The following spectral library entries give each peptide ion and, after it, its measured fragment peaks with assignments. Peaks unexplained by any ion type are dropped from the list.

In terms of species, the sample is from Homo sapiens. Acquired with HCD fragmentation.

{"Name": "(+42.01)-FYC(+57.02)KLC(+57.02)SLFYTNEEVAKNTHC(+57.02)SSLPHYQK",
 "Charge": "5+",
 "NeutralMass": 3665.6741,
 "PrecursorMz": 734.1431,
 "mass_to_charge": [120.081, 802.712, 136.076, 1001.424, 851.733, 748.354, 1114.508, 672.348, 283.144, 983.410, 492.211, 129.103, 714.674, 501.213, 1122.023, 949.954, 110.072, 457.699, 835.901, 311.140, 1096.493, 258.145, 1119.520, 914.385, 548.751, 885.441, 438.235, 872.473, 1262.584, 1071.502, 1014.482, 275.172, 959.497, 147.113, 1261.571],
 "I": [100, 80, 62, 57, 54, 52, 31, 28, 28, 22, 22, 21, 19, 15, 15, 14, 13, 13, 12, 11, 11, 11, 10, 10, 10, 10, 10, 10, 9, 9, 8, 8, 8, 8, 8],
 "assignment": ["imm(F)", "y20³⁺", "imm(Y)", "b7", "y21³⁺", "y19³⁺", "b8", "y5", "FY-CO internal", "b7-H2O", "b7-H2O²⁺", "y1-H2O", "y18³⁺", "b7²⁺", "y19²⁺", "y16²⁺", "imm(H)", "b6²⁺", "y14²⁺", "FY internal", "b8-H2O", "y2-NH3", "y9", "b6", "b8-H2O²⁺", "y15²⁺", "y3", "y7", "b9 13C", "y18²⁺", "y17²⁺", "y2", "y8", "y1", "b9"]}
Match confidence: very high, 99%

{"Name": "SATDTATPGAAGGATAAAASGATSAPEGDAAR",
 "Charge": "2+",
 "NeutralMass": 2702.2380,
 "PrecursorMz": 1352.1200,
 "mass_to_charge": [715.334, 1028.485, 2055.983, 1189.542, 630.270, 873.400, 1331.628, 1260.588, 648.280, 974.449, 1102.513, 1759.791, 317.190, 529.223, 1079.012, 1830.833, 1402.641, 1473.688, 547.235, 855.382, 458.186, 489.239, 1574.740, 1019.489, 1343.613, 1645.770, 476.194, 175.118, 1045.477, 944.434, 260.122, 375.148, 389.167, 217.081, 155.082],
 "I": [100, 95, 59, 44, 43, 33, 31, 28, 26, 26, 25, 23, 21, 19, 19, 17, 17, 17, 16, 16, 15, 14, 14, 12, 10, 7, 6, 6, 5, 5, 4, 4, 4, 3, 2],
 "assignment": ["y7", "y25²⁺", "y25", "y13", "b7-H2O", "b10", "y15", "y14", "b7", "y10", "y12", "y21", "y3", "b6-H2O", "y26²⁺", "b23", "y16", "y17", "b6", "b10-H2O", "b5-H2O", "y5", "y18", "y25-H2O²⁺", "prec-NH3²⁺", "y19", "b5", "y1", "y11", "b11", "b3", "b4", "ATDT internal", "TD internal", "PG internal"]}
Match confidence: very high, 99%